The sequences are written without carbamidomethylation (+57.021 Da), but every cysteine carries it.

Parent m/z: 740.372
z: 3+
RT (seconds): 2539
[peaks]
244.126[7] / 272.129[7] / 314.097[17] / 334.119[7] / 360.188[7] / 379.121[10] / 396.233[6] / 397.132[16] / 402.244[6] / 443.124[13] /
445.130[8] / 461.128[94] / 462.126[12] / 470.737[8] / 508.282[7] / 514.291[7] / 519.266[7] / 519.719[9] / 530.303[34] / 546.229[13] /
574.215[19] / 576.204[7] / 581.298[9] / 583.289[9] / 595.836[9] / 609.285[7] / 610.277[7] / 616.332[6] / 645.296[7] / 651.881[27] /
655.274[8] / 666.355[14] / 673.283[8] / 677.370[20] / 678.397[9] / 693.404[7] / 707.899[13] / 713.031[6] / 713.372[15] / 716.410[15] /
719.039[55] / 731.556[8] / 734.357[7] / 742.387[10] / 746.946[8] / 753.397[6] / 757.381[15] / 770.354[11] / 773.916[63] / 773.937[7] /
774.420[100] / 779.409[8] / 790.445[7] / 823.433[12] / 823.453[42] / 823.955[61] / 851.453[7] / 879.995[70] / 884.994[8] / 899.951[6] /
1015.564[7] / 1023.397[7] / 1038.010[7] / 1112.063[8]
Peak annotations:
402.24: y(3) +QVR
530.30: y(4) +Q
677.37: y(5) +F
651.88: y(10)²⁺
716.41: y(11)²⁺ +E
773.92: y(12)²⁺ +D
823.45: y(13)²⁺ +V
880.00: y(14)²⁺ +L
314.10: b(3) +(pyro)-QDS
461.13: b(4) +M(ox)
574.22: b(5) +L
673.28: b(6) +V
1015.56: y(8)-H2O
508.28: y(8)-H2O²⁺
397.13: b(4)-CH4SO
443.12: b(4)-H2O
609.29: b(6)-CH4SO
655.27: b(6)-H2O
719.04: prec-CH4SO³⁺
244.13: internal DK
774.42: y(12)²⁺ iso1
823.96: y(13)²⁺ iso1
Leading candidate: (pyro)-QDSM(ox)LVDELRDKLFQQVR (confidence 99%)
Modifications: cyclisation to pyroglutamate on the N-terminus and oxidation on M4 | Chemical formula: C95H155N27O32S | Calculated mass: 2218.1052 Da | Matched intensity: 66% | Backbone bonds with an ion: 9 of 17 | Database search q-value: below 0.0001 | Source protein: Eosinophil peroxidase (Epx, P49290) | Protein positions: 533-550 | Protein's organism: Mus musculus | Neutral mass: 2218.094 Da

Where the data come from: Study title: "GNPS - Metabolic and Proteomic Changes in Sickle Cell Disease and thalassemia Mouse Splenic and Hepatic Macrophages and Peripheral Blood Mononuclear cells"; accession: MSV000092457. Species sampled: Mus musculus. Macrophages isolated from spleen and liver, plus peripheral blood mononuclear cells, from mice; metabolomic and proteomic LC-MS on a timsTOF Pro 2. Sample details: material: spleen macrophages; health: beta-thalassemia; genotype: Hbbth3/+ (heterozygous beta1/beta2 globin deletion). The sample was digested using trypsin. For these measurements the instrument was timsTOF Pro 2.